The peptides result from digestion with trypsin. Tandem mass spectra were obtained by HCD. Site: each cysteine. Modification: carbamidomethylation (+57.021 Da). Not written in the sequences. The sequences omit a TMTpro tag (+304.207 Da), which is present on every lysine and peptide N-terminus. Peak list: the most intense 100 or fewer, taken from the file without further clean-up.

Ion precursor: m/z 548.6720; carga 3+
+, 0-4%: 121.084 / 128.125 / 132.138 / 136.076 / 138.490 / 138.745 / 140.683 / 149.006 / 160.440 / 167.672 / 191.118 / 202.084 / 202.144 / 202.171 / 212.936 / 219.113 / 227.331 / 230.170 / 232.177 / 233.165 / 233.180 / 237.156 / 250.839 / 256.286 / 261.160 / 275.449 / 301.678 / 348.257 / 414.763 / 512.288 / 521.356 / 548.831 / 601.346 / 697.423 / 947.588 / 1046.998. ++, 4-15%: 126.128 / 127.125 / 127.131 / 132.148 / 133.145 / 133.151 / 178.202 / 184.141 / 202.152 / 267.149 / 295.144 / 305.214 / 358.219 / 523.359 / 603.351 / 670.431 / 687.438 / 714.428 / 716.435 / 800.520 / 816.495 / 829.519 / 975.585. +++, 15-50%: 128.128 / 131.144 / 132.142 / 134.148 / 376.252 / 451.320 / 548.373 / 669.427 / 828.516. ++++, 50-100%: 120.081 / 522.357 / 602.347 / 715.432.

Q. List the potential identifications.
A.
1. APELLFFAK [99%]

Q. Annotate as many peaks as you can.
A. 120.08 = immonium F; 121.08 = immonium F+i; 126.13 = reporter ion; 127.13 = reporter ion; 127.13 = reporter ion; 128.13 = reporter ion; 128.13 = reporter ion; 131.14 = reporter ion; 132.14 = reporter ion; 132.14 = reporter ion; 132.15 = reporter ion; 133.15 = reporter ion; 133.15 = reporter ion; 134.15 = reporter ion; 191.12 = internal FA-CO; 219.11 = internal FA; 233.17 = internal LF-CO; 261.16 = internal LF; 267.15 = internal FF-CO; 295.14 = internal FF; 305.21 = whole tag; 348.26 = a1; 376.25 = b1; 451.32 = y1; 522.36 = y2; 523.36 = y2+i; 602.35 = b3; 603.35 = b3+i; 669.43 = y3; 670.43 = y3+i; 687.44 = a4; 697.42 = b4-H2O; 715.43 = b4; 716.44 = b4+i; 800.52 = a5; 816.50 = y4; 828.52 = b5; 829.52 = b5+i; 947.59 = a6; 975.59 = b6

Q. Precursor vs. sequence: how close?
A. Using the theoretical m/z of 548.6721, one obtains an error of -0.1 ppm.

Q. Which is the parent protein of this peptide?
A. Albumin (ALB, P02768, Homo sapiens), residues 175 to 183.

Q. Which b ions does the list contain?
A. b1, b3, b4, b5 and b6.

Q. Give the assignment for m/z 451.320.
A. That's y1 at m/z 451.320, in other words the last residue (K), charge 1+.